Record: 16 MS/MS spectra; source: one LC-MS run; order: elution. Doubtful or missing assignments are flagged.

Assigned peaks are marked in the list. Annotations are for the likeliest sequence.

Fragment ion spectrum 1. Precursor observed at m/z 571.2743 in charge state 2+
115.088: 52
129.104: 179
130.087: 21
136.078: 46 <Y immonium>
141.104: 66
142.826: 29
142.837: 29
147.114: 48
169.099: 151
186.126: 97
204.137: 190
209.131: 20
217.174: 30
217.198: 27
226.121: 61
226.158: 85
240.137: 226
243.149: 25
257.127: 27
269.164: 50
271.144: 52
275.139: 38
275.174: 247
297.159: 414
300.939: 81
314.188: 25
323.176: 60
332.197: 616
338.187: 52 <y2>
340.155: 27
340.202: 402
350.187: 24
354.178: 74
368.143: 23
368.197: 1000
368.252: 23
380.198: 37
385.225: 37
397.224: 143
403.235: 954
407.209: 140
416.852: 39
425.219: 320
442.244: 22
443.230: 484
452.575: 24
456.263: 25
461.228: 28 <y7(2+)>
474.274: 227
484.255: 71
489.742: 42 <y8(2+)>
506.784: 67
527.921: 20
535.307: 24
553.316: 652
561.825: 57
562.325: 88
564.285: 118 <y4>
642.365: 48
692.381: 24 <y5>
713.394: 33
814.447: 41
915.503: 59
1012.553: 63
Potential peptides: {"YGNDKPEYR": 0.90}
Intensity explained: 4%
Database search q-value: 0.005
Neutral mass: 1140.534 Da

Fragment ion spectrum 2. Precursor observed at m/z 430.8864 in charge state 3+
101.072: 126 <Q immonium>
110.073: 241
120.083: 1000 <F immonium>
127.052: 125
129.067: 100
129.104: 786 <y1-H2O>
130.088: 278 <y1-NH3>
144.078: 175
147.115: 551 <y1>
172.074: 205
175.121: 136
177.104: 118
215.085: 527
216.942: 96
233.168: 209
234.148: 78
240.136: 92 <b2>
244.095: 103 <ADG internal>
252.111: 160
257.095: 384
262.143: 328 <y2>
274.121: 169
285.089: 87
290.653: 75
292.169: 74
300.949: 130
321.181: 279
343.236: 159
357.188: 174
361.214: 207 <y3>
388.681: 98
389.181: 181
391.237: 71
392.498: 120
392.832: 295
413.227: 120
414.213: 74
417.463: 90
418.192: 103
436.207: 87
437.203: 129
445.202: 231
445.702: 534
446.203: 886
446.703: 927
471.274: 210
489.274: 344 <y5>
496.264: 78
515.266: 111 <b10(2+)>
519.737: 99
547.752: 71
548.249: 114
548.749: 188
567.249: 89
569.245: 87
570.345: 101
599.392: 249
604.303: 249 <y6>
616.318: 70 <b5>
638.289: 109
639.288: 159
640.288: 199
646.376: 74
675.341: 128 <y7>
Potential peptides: {"(pyro)-QKFTQADGAVDK": 0.99}
Intensity explained: 32%
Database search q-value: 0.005
Neutral mass: 1289.637 Da

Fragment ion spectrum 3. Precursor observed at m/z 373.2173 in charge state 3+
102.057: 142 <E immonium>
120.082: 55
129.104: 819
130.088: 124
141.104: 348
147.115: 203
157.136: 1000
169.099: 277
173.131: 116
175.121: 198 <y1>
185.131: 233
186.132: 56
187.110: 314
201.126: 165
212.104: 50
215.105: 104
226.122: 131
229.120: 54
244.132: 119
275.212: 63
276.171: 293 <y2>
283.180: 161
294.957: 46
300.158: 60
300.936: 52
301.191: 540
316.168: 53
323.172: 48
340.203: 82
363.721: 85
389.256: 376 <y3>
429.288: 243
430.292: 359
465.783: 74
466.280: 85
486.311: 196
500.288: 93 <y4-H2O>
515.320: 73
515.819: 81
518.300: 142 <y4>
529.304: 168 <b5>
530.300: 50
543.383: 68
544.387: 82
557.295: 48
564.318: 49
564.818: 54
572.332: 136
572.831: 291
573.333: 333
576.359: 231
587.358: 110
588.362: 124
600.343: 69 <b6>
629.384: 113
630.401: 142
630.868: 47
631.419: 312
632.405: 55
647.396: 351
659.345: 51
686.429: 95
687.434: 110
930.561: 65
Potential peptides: {"KIATDAEITR": 0.90}
Intensity explained: 14%
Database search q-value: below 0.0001
Neutral mass: 1116.630 Da

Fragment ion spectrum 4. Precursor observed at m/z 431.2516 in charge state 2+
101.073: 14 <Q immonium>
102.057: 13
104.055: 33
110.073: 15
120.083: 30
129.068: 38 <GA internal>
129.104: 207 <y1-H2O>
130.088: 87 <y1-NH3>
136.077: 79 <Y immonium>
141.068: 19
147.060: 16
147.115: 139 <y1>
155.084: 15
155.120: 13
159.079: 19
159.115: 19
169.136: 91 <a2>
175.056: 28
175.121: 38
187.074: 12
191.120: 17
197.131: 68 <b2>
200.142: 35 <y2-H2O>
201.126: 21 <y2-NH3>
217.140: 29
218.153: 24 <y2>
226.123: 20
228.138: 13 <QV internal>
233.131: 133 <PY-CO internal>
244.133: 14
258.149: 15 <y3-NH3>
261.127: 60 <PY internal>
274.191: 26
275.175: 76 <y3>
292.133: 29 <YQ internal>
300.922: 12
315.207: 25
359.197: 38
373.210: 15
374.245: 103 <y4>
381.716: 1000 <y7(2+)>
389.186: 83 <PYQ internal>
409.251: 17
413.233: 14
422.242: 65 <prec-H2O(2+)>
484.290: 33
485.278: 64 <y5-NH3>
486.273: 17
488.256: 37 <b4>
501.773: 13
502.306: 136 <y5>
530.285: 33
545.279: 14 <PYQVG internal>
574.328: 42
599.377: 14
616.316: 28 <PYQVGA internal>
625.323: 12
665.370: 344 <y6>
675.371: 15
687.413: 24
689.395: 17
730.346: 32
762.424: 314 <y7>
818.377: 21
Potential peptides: {"VPYQVGAK": 0.99}
Intensity explained: 81%
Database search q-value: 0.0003
Neutral mass: 860.489 Da

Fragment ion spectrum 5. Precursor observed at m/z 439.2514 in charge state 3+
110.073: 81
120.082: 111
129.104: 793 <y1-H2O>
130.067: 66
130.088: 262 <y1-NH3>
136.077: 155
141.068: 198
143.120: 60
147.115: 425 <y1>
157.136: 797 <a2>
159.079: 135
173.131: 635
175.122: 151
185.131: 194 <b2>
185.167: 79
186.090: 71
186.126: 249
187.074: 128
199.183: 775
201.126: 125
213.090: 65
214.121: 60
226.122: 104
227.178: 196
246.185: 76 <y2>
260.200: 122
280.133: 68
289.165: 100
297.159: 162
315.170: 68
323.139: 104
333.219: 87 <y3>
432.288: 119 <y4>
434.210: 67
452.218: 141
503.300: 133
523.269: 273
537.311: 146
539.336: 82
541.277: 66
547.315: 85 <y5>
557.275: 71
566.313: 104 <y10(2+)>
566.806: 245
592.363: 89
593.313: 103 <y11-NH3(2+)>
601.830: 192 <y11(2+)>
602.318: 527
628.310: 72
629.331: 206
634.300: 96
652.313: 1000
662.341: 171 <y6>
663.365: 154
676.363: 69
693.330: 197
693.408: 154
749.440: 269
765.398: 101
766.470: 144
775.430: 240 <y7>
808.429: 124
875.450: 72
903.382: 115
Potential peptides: {"LANNKLDDVSVK": 0.99}
Intensity explained: 30%
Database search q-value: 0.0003
Neutral mass: 1314.732 Da

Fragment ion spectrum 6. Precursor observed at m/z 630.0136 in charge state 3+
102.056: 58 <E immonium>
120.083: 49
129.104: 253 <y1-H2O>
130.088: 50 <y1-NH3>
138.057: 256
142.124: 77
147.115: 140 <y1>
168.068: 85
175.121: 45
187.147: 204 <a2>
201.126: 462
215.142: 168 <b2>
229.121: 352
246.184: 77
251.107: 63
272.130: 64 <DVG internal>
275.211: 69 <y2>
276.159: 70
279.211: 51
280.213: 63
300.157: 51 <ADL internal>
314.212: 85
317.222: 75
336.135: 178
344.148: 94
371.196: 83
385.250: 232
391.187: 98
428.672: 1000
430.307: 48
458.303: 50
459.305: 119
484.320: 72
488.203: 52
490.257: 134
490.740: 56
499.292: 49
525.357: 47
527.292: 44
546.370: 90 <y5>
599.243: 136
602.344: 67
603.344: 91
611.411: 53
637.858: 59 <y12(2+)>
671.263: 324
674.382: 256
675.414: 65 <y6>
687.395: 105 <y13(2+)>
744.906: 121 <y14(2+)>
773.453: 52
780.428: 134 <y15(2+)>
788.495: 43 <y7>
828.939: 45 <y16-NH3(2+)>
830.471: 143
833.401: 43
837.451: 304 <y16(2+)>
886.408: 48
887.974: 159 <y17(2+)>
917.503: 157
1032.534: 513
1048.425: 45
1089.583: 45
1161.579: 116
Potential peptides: {"LTNADVGKDADLESAIKK": 0.99}
Intensity explained: 26%
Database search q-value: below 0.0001
Neutral mass: 1887.019 Da
Probable second peptide in the scan: VEDSGVAIVDEK [z=2] - 229.12 = b2 | 276.16 = y2 | 344.15 = b3 | 391.19 = y3 | 488.20 = b5 | 490.26 = y4 | 603.34 = y5 | 674.38 = y6 | 773.45 = y7 | 830.47 = y8 | 917.50 = y9 | 1032.53 = y10 | 1161.58 = y11

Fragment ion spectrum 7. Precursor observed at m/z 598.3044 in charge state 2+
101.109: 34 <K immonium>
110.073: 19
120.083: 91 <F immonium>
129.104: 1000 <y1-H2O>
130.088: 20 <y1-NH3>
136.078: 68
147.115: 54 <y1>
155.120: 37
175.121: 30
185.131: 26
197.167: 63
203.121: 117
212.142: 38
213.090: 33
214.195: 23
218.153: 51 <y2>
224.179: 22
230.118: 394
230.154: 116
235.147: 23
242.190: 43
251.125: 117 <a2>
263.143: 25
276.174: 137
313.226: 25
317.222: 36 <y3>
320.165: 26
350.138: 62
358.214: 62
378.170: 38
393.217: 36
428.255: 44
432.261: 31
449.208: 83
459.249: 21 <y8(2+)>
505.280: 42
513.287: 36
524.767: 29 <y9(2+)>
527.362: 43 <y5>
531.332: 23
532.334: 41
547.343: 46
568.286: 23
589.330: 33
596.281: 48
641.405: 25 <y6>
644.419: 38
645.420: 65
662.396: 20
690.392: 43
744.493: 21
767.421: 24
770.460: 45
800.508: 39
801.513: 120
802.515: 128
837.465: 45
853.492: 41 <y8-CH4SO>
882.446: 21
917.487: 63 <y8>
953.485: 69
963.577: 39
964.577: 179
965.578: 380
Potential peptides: {"FMM(ox)ENPIVAK": 0.90}
Intensity explained: 34%
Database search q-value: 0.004
Neutral mass: 1194.594 Da
Probable second peptide in the scan: TKYGVLVGSIR [z=2] - 175.12 = y1 | 230.15 = b2 | 393.22 = b3 | 432.26 = y4 | 531.33 = y5 | 644.42 = y6 | 662.40 = b6 | 800.51 = y8 | 963.58 = y9

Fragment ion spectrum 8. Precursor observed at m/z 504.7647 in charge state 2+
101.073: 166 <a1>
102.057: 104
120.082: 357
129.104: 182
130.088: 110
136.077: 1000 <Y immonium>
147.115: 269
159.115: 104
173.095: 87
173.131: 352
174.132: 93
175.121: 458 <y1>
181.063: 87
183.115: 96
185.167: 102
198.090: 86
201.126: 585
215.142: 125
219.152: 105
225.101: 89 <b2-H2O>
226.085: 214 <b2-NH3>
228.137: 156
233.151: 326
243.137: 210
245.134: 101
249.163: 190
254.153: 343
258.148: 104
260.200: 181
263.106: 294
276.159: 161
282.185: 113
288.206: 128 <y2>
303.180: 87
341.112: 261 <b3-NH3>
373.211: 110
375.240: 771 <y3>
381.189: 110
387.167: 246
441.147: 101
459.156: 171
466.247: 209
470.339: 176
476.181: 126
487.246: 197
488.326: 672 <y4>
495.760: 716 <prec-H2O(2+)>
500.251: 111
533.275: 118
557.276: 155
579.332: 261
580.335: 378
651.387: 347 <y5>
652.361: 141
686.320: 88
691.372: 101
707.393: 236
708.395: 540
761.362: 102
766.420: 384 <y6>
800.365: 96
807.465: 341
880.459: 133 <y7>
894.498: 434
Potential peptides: {"QNDYLSLR": 0.99}
Intensity explained: 36%
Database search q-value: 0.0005
Neutral mass: 1007.515 Da

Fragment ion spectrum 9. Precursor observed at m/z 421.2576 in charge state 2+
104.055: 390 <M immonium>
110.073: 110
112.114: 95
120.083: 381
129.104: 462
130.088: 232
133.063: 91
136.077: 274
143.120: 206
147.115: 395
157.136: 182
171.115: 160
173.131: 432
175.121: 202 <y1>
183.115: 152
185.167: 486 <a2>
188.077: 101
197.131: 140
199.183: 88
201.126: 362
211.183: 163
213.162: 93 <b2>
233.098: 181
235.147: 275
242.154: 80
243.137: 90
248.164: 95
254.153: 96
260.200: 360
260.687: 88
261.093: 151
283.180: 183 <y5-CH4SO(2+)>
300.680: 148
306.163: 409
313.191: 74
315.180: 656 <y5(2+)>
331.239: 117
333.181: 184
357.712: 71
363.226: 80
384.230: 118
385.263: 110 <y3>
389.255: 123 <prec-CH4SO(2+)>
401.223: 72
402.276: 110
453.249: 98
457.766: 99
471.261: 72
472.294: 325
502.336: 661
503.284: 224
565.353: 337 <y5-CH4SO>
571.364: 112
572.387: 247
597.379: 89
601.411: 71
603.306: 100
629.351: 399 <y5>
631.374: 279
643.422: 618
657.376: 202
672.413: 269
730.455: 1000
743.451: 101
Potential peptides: {"VIPM(ox)LPR": 0.65, "other": 0.35}
Neutral mass: 840.501 Da

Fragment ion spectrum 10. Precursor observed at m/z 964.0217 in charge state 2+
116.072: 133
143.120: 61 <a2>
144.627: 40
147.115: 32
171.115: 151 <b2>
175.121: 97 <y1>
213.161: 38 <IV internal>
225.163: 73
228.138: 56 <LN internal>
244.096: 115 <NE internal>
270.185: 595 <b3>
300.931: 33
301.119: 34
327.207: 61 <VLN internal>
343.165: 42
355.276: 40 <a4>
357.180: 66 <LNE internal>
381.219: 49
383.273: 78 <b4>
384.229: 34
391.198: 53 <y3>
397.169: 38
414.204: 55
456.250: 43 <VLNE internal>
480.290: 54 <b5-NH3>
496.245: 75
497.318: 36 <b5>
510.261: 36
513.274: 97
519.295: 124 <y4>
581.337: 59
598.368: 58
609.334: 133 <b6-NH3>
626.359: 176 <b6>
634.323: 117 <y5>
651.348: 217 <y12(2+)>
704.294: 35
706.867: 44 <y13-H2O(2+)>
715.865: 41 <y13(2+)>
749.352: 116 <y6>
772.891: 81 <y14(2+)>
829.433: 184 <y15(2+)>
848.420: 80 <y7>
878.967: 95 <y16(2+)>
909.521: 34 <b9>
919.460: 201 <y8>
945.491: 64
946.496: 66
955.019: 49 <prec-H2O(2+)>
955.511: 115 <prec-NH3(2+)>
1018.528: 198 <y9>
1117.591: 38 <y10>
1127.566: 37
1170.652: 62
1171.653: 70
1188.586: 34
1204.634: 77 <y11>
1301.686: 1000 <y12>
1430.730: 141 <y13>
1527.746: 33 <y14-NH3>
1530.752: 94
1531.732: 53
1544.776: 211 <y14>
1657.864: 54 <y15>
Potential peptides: {"GIVLNEPSVVAVDDKTDR": 0.99}
Intensity explained: 78%
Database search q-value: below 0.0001
Neutral mass: 1926.029 Da

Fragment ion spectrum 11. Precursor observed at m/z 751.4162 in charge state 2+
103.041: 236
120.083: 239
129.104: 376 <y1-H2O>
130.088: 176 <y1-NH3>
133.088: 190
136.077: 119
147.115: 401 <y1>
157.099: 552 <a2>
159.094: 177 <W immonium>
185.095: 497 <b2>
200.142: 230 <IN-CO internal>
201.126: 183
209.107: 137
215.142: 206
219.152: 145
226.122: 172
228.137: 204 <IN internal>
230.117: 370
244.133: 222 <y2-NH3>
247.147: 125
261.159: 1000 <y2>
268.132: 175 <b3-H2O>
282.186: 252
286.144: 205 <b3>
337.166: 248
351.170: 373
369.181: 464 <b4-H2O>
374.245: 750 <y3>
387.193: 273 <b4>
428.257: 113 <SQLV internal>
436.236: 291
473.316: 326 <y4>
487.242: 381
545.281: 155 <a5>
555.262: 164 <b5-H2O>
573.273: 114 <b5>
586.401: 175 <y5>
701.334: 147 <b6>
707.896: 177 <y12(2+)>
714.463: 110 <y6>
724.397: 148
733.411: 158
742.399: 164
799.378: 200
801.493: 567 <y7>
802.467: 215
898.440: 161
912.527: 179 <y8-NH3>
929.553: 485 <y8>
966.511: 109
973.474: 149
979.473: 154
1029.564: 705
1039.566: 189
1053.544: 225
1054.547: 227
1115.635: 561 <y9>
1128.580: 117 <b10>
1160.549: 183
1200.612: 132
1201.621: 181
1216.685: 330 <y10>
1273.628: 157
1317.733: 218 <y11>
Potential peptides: {"SPTTWQSQLVINK": 0.99}
Intensity explained: 57%
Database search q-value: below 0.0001
Neutral mass: 1500.818 Da

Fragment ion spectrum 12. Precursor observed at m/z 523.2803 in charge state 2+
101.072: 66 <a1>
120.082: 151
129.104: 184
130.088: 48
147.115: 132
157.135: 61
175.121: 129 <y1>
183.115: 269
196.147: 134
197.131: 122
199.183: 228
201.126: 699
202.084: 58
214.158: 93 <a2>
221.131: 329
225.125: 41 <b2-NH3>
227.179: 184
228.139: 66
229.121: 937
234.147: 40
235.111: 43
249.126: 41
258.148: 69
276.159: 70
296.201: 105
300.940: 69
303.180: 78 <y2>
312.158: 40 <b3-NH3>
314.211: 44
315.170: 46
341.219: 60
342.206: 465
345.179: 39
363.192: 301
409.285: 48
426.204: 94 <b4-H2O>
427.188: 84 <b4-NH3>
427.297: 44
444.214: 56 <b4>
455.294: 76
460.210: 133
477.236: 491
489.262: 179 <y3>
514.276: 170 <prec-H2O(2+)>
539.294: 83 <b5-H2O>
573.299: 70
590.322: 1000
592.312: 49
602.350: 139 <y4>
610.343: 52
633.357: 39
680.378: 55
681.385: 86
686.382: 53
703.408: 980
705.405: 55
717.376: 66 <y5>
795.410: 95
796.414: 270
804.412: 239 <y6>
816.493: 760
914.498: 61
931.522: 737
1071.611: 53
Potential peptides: {"QLSDLWQR": 0.90}
Intensity explained: 13%
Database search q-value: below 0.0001
Neutral mass: 1044.546 Da

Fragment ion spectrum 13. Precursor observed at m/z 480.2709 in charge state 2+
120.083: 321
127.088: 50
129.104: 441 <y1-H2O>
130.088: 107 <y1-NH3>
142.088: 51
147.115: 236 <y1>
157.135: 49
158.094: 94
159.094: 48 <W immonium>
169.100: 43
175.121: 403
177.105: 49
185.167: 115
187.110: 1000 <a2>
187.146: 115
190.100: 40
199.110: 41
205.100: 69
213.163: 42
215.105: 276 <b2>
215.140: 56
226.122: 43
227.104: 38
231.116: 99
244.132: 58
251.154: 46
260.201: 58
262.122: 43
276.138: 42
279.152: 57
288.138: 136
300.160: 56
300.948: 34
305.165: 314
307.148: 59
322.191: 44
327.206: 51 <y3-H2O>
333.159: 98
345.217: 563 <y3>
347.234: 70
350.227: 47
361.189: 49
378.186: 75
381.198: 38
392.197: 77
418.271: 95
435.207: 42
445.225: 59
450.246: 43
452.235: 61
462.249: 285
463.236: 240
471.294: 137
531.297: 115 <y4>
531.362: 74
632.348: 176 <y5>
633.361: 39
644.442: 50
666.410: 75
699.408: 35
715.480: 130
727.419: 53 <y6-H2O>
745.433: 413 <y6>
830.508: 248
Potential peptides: {"DVLTWPTK": 0.99}
Intensity explained: 42%
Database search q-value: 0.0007
Neutral mass: 958.527 Da
Probable second peptide in the scan: M(ox)AFDKDAIIASLK [z=3] - 260.20 = y2 | 347.23 = y3 | 418.27 = y4 | 644.44 = y6 | 715.48 = y7 | 830.51 = y8

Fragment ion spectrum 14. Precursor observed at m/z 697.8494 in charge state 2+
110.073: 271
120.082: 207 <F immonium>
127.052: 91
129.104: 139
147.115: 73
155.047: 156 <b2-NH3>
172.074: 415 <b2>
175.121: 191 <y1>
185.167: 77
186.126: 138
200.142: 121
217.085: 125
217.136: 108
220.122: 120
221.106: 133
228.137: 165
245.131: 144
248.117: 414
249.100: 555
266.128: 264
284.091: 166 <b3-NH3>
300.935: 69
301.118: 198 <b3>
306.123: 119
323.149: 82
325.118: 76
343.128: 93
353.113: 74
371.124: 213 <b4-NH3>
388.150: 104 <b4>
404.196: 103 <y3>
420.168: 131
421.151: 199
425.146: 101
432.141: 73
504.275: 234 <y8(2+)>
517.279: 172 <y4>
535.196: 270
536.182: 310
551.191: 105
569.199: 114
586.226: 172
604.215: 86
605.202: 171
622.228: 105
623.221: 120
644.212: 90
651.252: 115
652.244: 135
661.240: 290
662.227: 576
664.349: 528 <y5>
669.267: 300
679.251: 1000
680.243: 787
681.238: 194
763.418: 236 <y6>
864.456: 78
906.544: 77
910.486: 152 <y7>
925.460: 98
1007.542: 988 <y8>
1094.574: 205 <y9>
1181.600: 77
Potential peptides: {"GNESPFVFLNDR": 0.99}
Intensity explained: 32%
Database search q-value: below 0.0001
Neutral mass: 1393.684 Da

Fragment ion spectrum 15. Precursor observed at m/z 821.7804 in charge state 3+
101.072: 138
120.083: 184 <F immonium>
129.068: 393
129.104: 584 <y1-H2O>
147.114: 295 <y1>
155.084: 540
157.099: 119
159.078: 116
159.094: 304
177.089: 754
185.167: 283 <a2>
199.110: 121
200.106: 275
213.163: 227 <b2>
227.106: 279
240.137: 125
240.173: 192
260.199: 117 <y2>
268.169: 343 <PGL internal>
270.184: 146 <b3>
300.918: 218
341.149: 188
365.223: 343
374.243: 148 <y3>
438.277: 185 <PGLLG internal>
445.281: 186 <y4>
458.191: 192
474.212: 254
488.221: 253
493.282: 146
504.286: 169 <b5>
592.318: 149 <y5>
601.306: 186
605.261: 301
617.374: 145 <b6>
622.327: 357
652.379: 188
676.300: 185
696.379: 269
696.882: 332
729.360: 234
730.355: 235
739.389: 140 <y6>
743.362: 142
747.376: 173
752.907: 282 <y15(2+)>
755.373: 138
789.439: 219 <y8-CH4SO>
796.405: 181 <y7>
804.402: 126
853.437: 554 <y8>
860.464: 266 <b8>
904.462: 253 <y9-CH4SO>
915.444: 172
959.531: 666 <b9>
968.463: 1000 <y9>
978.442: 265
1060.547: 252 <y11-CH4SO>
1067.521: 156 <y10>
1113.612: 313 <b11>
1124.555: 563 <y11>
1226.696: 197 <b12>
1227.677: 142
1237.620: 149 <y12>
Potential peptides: {"VIGYAIENVPGLLGVDGGFM(ox)ANIK": 0.99}
Intensity explained: 50%
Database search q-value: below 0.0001
Neutral mass: 2462.319 Da

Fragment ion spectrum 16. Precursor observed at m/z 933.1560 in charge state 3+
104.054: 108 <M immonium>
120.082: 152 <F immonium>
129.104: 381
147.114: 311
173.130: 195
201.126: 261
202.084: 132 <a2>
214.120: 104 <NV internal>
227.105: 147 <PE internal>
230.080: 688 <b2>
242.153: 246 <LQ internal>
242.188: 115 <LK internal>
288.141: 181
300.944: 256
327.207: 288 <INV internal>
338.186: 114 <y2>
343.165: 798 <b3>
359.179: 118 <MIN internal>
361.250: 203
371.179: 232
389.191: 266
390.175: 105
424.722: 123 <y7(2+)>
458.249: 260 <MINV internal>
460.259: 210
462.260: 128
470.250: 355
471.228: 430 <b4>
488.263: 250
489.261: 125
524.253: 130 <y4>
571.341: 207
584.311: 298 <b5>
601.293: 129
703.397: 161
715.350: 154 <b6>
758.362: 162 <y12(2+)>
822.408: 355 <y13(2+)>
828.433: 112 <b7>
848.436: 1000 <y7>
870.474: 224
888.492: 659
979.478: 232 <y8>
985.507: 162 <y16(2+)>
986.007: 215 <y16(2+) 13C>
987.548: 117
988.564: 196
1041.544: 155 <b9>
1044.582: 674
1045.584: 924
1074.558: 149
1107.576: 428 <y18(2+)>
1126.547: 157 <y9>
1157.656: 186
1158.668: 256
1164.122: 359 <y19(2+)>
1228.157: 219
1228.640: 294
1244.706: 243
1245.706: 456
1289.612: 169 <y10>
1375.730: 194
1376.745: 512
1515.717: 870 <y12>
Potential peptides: {"NDLQIMINVLKPEYFMPVQGEYR": 0.99}
Intensity explained: 49%
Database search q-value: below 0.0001
Neutral mass: 2796.446 Da
Probable second peptide in the scan: SIMGVMSLGVGQGADVTIK [z=2] - 147.11 = y1 | 201.13 = b2 | 361.25 = y3 | 389.19 = b4 | 488.26 = b5 | 888.49 = y9 | 1044.58 = y11 | 1244.71 = y13

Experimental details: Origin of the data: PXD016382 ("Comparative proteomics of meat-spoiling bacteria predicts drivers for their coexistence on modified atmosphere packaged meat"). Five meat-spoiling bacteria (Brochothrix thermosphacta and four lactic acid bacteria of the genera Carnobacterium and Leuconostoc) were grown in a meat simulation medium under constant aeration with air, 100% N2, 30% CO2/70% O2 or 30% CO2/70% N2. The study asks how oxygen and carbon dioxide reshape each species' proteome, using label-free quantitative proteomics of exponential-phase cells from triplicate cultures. Experimental condition: material: bacterial cells; medium: meat simulation medium; time: exponential growth phase. Enzymatic digestion was performed using trypsin. Run on Q Exactive HF-X, fragmented with HCD.